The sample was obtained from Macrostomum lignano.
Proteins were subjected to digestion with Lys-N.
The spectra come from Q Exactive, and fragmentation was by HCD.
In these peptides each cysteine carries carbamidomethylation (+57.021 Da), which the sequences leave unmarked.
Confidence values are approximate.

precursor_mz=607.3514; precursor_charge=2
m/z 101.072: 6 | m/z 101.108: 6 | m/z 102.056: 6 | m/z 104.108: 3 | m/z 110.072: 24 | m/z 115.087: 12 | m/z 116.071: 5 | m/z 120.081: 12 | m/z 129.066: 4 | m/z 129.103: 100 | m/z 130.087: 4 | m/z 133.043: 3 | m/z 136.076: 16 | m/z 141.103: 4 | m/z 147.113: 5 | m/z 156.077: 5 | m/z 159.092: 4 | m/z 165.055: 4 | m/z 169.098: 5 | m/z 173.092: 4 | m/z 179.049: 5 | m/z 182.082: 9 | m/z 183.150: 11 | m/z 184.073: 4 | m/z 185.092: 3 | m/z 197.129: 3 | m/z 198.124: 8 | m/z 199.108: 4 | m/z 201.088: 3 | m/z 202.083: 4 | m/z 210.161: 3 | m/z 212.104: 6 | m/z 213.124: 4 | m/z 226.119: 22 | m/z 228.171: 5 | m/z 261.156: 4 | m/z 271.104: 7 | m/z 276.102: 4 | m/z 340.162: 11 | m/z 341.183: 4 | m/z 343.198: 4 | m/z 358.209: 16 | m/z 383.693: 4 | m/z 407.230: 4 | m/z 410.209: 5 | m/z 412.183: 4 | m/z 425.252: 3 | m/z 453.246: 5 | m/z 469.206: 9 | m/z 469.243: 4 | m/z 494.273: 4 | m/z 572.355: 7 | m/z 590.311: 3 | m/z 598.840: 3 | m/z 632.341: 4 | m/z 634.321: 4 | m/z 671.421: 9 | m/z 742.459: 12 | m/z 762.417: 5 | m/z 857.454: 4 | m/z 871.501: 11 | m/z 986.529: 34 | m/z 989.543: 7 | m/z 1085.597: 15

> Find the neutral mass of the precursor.
From (m/z − 1.00728) × 2 we get 1212.688 Da.

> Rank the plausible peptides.
KVDEAVNVLRA, very strong, 99%

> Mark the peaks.
y9 986.53
y10 1085.60
y7 742.46
y8 871.50
y6 671.42
y5 572.36
E immonium 102.06
a1 101.11
b2 228.17
b3 343.20
b2-18 210.16
parent-17^2+ 598.84

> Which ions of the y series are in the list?
y5, y6, y7, y8, y9 and y10.

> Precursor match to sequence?
Computed m/z 607.3486, giving +4.6 ppm error.

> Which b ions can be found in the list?
b2 and b3.